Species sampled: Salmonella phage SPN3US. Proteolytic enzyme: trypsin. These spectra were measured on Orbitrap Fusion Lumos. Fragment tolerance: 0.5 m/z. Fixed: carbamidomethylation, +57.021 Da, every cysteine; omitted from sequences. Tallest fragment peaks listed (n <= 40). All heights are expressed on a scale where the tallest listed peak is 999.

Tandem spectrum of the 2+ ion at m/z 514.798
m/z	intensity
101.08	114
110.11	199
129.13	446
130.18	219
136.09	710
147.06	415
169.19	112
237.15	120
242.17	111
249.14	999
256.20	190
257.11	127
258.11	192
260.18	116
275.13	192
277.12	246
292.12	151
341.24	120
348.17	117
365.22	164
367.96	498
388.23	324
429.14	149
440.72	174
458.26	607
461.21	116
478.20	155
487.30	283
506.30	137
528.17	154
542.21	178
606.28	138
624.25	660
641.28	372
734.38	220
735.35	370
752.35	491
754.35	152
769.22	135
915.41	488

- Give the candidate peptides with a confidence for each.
  IYQHVLQK [0.99]

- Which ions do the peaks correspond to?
  249.14 a2 | 136.09 imm. Y | 624.25 y5 | 458.26 y7++ | 752.35 y6 | 915.41 y7 | 129.13 y1-H2O | 147.06 y1 | 641.28 b5 | 735.35 y6-NH3 | 388.23 y3 | 487.30 y4 | 277.12 b2 | 734.38 y6-H2O | 110.11 imm. H | 258.11 y2-NH3 | 275.13 y2 | 542.21 b4 | 754.35 b6 | 606.28 y5-H2O